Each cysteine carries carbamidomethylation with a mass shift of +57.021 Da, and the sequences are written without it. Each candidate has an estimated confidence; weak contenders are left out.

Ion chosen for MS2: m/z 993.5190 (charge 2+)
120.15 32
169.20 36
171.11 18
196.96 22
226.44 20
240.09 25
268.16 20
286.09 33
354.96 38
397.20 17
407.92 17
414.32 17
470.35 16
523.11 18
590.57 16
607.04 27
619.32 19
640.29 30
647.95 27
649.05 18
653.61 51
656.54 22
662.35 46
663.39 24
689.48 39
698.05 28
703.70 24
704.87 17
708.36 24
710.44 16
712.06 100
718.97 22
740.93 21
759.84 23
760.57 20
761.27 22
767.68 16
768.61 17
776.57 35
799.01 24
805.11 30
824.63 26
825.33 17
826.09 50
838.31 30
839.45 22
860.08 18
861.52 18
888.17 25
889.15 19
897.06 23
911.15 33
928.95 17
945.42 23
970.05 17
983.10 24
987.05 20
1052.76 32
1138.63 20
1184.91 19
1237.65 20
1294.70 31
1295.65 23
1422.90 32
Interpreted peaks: {"860.08": "y16++", "268.16": "b3 +VPA", "824.63": "b8", "1052.76": "b10 +LD", "1237.65": "b12 +AN", "1294.70": "b13 +G", "1422.90": "b14 +Q", "712.06": "b14++", "768.61": "b15++ +I", "826.09": "b16++ +D", "911.15": "b18++ +GL", "169.20": "a2", "120.15": "immonium F", "1295.65": "b13 M+1"}
Match: VPAADTIRLDANGQIDGLF
Estimated confidence: 99%
PTMs: none | Molecular formula: C87H140N24O29 | Theoretical neutral mass: 1985.0218 Da | Error: +0.8 ppm | Share of listed intensity explained: 28% | Bonds covered: 9 of 18 | Precursor neutral mass: 1985.023 Da

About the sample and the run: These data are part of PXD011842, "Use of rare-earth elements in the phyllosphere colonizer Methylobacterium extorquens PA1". organism=Methylorubrum extorquens PA1. Conditions of this sample: strain: PA1; material: bacterial cells. Enzyme used for proteolysis: trypsin. The measurements used Orbitrap Fusion as the mass spectrometer and HCD for fragmentation. Fragments were measured at unit resolution, so match them within 0.5 m/z.